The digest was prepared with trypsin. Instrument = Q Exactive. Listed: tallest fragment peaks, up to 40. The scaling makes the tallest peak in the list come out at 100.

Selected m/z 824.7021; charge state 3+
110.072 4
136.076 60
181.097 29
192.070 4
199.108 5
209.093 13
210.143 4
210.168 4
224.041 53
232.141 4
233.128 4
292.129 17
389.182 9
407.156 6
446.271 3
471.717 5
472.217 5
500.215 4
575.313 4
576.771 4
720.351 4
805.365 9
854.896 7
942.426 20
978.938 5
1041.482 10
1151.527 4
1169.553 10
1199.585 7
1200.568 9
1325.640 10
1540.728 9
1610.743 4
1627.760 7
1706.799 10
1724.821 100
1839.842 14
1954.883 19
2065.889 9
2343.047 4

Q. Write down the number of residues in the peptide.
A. 22 amino acid residues.

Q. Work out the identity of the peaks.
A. 232.141: y2 | 446.271: y4 | 575.313: y5 | 805.365: y7 | 942.426: y8 | 471.717: y8++ | 1041.482: y9 | 1169.553: y10 | 1325.640: y12 | 720.351: y13++ | 1540.728: y14 | 1627.760: y15 | 1724.821: y16 | 1839.842: y17 | 1954.883: y18 | 2343.047: y21 | 1151.527: y10-H2O | 576.771: y10-NH3++ | 1610.743: y15-NH3 | 1706.799: y16-H2O | 2065.889: y19-NH3 | 209.093: b2-H2O | 500.215: b4-H2O | 199.108: a2 | 292.129: internal YQ | 389.182: internal PYQ | 407.156: internal YQD | 110.072: imm. H | 136.076: imm. Y | 472.217: y8++ iso1

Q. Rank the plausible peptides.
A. EPYQDDPSTNGVQVHDDETLGR
Assignment confidence: 99%

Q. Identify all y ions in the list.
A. y2, y4, y5, y7, y8, y9, y10, y12, y13, y14, y15, y16, y17, y18 and y21.